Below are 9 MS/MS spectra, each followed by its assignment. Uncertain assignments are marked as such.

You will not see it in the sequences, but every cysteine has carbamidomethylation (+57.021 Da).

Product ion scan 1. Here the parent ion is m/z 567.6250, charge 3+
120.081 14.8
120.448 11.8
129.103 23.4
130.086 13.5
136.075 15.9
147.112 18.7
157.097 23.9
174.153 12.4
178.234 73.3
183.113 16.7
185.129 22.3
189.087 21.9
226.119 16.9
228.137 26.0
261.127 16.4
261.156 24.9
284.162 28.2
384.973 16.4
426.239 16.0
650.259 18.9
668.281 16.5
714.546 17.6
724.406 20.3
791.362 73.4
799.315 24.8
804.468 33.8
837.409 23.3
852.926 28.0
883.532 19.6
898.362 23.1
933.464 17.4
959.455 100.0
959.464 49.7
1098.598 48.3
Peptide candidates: {"TSILAAANPAESQWNK": "90%"}
Formula: C74H117N21O25 | Calculated monoisotopic mass: 1699.8529 Da | Precursor error: +0.1 ppm | Observed mass: 1699.853 Da
Identified fragments:
y1-H2O 129.10
y1-NH3 130.09
y1 147.11
b2 189.09
y2 261.16
b3-H2O 284.16
b8-H2O 724.41
y6 791.36
y8 959.46

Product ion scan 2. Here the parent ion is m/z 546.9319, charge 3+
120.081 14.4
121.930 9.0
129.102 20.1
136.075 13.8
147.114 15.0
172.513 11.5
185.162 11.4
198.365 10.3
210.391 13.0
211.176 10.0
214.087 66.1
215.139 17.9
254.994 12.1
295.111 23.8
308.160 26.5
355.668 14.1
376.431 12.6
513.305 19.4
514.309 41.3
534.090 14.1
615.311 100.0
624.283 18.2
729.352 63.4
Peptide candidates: {"M[Oxidation]INAYTSLNPNQEK": "60%", "anything else": "40%"}
Observed mass: 1637.774 Da
Identified fragments:
y1-H2O 129.10
Imm-Y 136.08
y1 147.11
y5++ 308.16
y5 615.31
y6 729.35

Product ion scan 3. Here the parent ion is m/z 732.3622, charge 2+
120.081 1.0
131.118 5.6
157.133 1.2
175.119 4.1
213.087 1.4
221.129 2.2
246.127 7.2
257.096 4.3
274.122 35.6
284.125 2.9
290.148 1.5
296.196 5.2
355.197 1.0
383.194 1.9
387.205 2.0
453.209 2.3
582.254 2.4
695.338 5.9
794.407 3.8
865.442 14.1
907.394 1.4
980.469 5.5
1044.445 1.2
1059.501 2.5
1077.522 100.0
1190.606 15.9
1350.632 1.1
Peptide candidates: {"LCIPDAVLEYDR": "99%"}
Formula: C64H102N16O21S | Calculated monoisotopic mass: 1462.7126 Da | Precursor error: -1.9 ppm | Protein: Rho GTPase-activating protein 1 isoform X1 (LOC113508769, A0A7E5X5D4) | Observed mass: 1462.710 Da
Identified fragments:
y1 175.12
PD internal 213.09
a2 246.13
b2 274.12
PDA internal 284.13
y2 290.15
PDAV internal 383.19
b3 387.21
y3 453.21
y4 582.25
y5 695.34
y6 794.41
y7 865.44
y8 980.47
y9-H2O 1059.50
y9 1077.52
y10 1190.61
y11 1350.63

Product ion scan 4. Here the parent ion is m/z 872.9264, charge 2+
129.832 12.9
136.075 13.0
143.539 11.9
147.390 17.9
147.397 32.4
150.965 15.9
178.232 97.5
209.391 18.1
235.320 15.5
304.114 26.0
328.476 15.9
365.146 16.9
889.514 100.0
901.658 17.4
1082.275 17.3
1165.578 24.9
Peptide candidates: {"TSDYIM[Oxidation]EPGIFSQLK": "60%", "anything else": "40%"}
Observed mass: 1743.838 Da
Identified fragments:
Imm-Y 136.08
b3 304.11
y8 889.51
y10 1165.58

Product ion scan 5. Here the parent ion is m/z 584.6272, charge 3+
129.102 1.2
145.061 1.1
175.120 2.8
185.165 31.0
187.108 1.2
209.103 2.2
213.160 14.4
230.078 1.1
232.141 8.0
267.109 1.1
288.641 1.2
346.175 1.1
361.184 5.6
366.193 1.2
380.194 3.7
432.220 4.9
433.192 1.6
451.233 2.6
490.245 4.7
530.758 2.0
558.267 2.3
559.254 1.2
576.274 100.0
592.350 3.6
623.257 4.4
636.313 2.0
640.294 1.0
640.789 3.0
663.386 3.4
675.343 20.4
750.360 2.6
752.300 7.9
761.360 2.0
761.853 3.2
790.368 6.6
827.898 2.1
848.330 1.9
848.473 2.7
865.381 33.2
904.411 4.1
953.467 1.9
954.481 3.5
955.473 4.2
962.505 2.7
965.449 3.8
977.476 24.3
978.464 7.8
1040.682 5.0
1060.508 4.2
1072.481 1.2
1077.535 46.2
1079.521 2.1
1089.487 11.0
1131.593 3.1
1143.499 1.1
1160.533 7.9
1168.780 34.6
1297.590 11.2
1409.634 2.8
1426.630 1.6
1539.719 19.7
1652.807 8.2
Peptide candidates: {"VLLEHAGQNDVSGAEGR": "99%"}
Formula: C72H118N24O27 | Calculated monoisotopic mass: 1750.8598 Da | Precursor error: -0.0 ppm | Protein: Protein bicaudal D isoform X1 (LOC113503376, A0A7E5WK65) | Observed mass: 1750.860 Da
Identified fragments:
SG internal 145.06
y1 175.12
a2 185.17
VS internal 187.11
HA internal 209.10
b2 213.16
ND internal 230.08
y2 232.14
EH internal 267.11
y6++ 288.64
y3 361.18
LEH internal 380.19
y4 432.22
LEHA internal 451.23
b10-NH3++ 530.76
y6-H2O 558.27
y6-NH3 559.25
y6 576.27
b5 592.35
y13-H2O++ 640.29
y13-NH3++ 640.79
b6 663.39
y7 675.34
y15-H2O++ 761.36
y15-NH3++ 761.85
y8 790.37
b8 848.47
y9 904.41
b9 962.51
b10-NH3 1060.51
b10 1077.54
y11 1089.49
y12-NH3 1143.50
y12 1160.53
y13 1297.59
y14 1426.63
y15 1539.72
y16 1652.81

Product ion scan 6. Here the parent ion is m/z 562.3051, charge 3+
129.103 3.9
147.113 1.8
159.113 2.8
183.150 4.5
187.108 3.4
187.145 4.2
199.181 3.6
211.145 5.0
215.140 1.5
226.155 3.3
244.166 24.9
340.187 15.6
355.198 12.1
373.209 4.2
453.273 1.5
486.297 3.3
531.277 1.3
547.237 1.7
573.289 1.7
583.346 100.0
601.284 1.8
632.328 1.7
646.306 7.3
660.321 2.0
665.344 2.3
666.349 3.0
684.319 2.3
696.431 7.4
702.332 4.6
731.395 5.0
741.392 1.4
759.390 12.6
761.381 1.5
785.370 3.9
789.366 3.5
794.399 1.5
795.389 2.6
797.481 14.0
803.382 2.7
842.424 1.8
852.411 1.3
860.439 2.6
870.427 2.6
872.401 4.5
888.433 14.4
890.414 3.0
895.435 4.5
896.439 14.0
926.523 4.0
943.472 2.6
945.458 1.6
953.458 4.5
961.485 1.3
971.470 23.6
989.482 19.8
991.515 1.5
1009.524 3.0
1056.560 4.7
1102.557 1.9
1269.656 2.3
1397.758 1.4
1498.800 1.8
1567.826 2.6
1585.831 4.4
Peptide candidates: {"VSTKDDLETLPIEPK": "99%"}
Formula: C74H125N17O27 | Calculated monoisotopic mass: 1683.8931 Da | Precursor error: +0.2 ppm | Protein: Uncharacterized protein LOC113494674 (LOC113494674, A0A7E5VKN5) | Observed mass: 1683.893 Da
Identified fragments:
y1-H2O 129.10
y1 147.11
a2 159.11
LP-CO internal 183.15
b2 187.11
TL-CO internal 187.15
LP internal 211.15
TL internal 215.14
y2-H2O 226.16
y2 244.17
PIE internal 340.19
y3-H2O 355.20
y3 373.21
LPIE internal 453.27
y4 486.30
b5 531.28
y5 583.35
b6 646.31
y6 696.43
a7 731.40
b7 759.39
y7 797.48
a8 860.44
b8-H2O 870.43
b8 888.43
y8 926.52
a9 961.49
b9-H2O 971.47
b9 989.48
b10 1102.56
y11 1269.66
y12 1397.76
y13 1498.80
y14-H2O 1567.83
y14 1585.83

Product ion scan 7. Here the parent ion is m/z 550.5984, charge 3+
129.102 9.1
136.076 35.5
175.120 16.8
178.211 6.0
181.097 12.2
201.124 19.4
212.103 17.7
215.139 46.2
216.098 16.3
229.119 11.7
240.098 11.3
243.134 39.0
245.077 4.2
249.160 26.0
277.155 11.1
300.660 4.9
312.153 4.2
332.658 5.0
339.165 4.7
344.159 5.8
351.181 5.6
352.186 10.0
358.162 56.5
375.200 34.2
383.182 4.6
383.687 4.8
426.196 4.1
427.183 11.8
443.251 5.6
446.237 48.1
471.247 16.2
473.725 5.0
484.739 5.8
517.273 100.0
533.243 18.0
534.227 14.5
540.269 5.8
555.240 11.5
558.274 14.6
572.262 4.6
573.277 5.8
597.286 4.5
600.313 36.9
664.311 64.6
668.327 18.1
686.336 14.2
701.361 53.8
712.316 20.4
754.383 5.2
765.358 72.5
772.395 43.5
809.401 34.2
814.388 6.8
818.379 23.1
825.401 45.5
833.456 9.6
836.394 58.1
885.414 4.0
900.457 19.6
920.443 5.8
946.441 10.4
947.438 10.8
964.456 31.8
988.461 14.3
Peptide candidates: {"IEDLSQQATM[Oxidation]AAAER": "99%"}
Formula: C66H112N20O27S | Calculated monoisotopic mass: 1648.7726 Da | Precursor error: +0.4 ppm | Observed mass: 1648.773 Da
Identified fragments:
y1 175.12
LS internal 201.12
a2 215.14
SQ internal 216.10
DL internal 229.12
b2 243.13
ED internal 245.08
y6-CH4SO++ 300.66
y6++ 332.66
SQQ internal 344.16
y7-CH4SO++ 351.18
b3 358.16
y3 375.20
y7++ 383.18
a4 443.25
y4 446.24
b4 471.25
y9-H2O++ 473.73
y5 517.27
b5-H2O 540.27
b5 558.27
y6-CH4SO 600.31
y6 664.31
b6-H2O 668.33
b6 686.34
y7-CH4SO 701.36
y7 765.36
y8-CH4SO 772.40
b7 814.39
y8-H2O 818.38
y8 836.39
y9-CH4SO 900.46
y9-H2O 946.44
y9-H2O iso1 947.44
y9 964.46

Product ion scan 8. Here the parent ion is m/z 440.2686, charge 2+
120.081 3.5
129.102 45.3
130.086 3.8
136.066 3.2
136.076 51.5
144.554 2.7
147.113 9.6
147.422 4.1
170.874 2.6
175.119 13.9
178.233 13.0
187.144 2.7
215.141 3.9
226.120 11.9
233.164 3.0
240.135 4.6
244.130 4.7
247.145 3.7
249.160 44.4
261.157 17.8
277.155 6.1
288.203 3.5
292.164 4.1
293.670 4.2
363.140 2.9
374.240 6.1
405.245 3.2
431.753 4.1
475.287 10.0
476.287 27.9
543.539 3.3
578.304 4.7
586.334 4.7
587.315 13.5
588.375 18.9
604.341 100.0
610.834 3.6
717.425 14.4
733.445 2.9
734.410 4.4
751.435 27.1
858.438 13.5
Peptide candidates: {"KYITLNK": "99%"}
Formula: C41H70N10O11 | Calculated monoisotopic mass: 878.5226 Da | Precursor error: +0.1 ppm | Protein: Spermine synthase (LOC113502268, A0A7E5WHD9) | Observed mass: 878.523 Da
Identified fragments:
y1-H2O 129.10
y1-NH3 130.09
Imm-Y 136.08
y1 147.11
y2-NH3 244.13
y2 261.16
b2 292.16
y3 374.24
b3 405.25
p-NH3++ 431.75
y4 475.29
y5 588.38
y6-NH3 734.41
y6 751.44

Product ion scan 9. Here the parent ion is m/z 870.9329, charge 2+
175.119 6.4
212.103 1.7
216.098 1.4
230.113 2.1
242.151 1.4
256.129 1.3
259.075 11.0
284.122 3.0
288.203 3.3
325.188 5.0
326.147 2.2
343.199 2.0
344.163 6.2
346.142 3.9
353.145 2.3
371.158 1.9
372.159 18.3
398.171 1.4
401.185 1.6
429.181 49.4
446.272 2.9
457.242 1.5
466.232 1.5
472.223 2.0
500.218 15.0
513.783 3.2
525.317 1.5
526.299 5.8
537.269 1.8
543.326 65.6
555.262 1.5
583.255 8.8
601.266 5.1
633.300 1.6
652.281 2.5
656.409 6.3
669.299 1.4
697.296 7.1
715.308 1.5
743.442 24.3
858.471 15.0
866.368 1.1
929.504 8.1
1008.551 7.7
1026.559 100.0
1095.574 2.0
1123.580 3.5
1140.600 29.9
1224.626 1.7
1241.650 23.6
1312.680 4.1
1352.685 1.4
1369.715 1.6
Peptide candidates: {"[Gln->pyro-Glu]-QM[Oxidation]LGATNPADSLPGTIR": "99%"}
Formula: C73H121N21O26S | Calculated monoisotopic mass: 1739.8512 Da | Precursor error: +0.0 ppm | Observed mass: 1739.851 Da
Identified fragments:
y1 175.12
NP internal 212.10
TN internal 216.10
GAT internal 230.11
LGA internal 242.15
PGT internal 256.13
b2 259.08
PAD internal 284.12
y2 288.20
LGAT internal 343.20
a3 344.16
PADS internal 371.16
b3 372.16
NPAD internal 398.17
a4 401.19
b4 429.18
y4 446.27
a5 472.22
b5 500.22
y10++ 513.78
y5-H2O 525.32
y5-NH3 526.30
b6-CH4SO 537.27
y5 543.33
b6-H2O 583.26
b6 601.27
y6 656.41
b7-H2O 697.30
b7 715.31
y7 743.44
y8 858.47
b9-NH3 866.37
y9 929.50
y10-H2O 1008.55
y10 1026.56
y11-NH3 1123.58
y11 1140.60
y12-NH3 1224.63
y12 1241.65
y13 1312.68
y14-NH3 1352.69
y14 1369.72

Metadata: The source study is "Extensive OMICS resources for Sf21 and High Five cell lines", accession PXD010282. The study's record names Spodoptera frugiperda and Trichoplusia ni. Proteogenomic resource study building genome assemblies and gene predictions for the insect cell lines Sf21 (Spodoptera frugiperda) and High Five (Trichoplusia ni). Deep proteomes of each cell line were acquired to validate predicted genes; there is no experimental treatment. Digestion enzyme: trypsin. Note that fragments of known charge are reported as if singly charged.